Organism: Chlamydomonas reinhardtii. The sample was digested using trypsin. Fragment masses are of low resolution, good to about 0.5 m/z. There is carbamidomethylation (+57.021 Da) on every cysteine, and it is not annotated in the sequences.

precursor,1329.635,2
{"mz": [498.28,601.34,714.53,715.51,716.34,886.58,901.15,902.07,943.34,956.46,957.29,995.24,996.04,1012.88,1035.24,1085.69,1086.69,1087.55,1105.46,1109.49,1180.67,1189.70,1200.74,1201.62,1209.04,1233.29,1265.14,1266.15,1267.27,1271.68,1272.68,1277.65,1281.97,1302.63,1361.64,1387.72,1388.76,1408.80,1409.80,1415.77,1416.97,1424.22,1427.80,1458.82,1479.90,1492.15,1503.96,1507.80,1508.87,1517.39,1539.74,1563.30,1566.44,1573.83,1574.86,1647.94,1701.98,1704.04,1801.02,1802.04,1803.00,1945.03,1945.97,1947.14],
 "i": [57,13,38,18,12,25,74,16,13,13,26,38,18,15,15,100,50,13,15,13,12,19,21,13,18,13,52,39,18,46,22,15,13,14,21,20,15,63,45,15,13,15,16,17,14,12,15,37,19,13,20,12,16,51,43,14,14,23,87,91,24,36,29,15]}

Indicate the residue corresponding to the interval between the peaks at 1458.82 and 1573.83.
Peak-to-peak difference 115.01; matches aspartate (D), residue mass 115.03.

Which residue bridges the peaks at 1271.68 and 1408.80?
Difference 137.12, in line with histidine (H) (residue mass 137.06).

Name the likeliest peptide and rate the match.
[+42.0106]-AETQEEQPPVVHADGAAGDTDLPLR (prob. 99%)

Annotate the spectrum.
498.28 (y4); 601.34 (b5); 714.53 (y6); 715.51 (y6 M+1); 886.58 (y8); 901.15 (y18^2+); 1085.69 (y11); 1086.69 (y11 M+1); 1200.74 (y12); 1201.62 (y12 M+1); 1209.04 (y23^2+); 1271.68 (y13); 1272.68 (y13 M+1); 1387.72 (b12); 1388.76 (b12 M+1); 1408.80 (y14); 1409.80 (y14 M+1); 1458.82 (b13); 1507.80 (y15); 1508.87 (y15 M+1); 1573.83 (b14); 1574.86 (b14 M+1); 1701.98 (b16); 1704.04 (y17); 1801.02 (y18); 1802.04 (y18 M+1); 1945.03 (b19); 1945.97 (b19 M+1)

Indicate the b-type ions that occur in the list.
b5, b12, b13, b14, b16 and b19.

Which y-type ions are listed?
y4, y6, y8, y11, y12, y13, y14, y15, y17, y18 and y23.

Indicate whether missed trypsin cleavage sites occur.
No missed cleavages.

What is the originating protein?
ARID domain-containing protein (CHLRE_12g508050v5, A0A2K3D2T6), residues 2 to 26.